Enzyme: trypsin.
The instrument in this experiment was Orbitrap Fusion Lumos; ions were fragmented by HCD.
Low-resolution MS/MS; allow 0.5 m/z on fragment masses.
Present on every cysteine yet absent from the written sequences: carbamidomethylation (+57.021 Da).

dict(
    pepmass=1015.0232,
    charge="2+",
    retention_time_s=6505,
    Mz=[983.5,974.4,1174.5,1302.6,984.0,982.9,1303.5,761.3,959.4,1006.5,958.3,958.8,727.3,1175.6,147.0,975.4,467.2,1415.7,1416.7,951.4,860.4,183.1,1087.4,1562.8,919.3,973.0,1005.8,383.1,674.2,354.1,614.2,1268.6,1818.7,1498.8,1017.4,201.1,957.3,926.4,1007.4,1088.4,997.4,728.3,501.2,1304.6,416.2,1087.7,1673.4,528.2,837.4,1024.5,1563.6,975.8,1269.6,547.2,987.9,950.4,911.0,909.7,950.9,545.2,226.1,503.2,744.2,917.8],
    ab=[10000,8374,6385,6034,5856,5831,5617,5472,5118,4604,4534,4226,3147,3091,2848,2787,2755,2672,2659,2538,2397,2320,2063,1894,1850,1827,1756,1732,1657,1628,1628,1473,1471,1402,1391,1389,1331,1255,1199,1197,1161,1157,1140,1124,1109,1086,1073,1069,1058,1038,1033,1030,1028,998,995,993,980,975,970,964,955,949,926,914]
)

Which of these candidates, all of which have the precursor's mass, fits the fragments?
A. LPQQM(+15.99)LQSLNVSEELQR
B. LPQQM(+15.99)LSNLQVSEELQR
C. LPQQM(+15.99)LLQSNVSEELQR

A, which is LPQQM(+15.99)LQSLNVSEELQR.

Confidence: 99%
Fragment ions:
mz,ion
974.4,y8
1174.5,y10
1302.6,y11
1303.5,y11 13C
761.3,y6
958.3,y16 2+
727.3,b6
1175.6,y10 13C
975.4,y8 13C
467.2,b4
1415.7,y12
1416.7,y12 13C
860.4,y7
183.1,a2
1087.4,y9
1562.8,y13
1005.8,parent-H2O 2+
674.2,y5
614.2,b5
1268.6,b11
1818.7,y15
957.3,y8-NH3
728.3,b6 13C
416.2,y3
528.2,y4-NH3
837.4,b7-H2O
1563.6,y13 13C
1269.6,b11 13C
545.2,y4
744.2,y6-NH3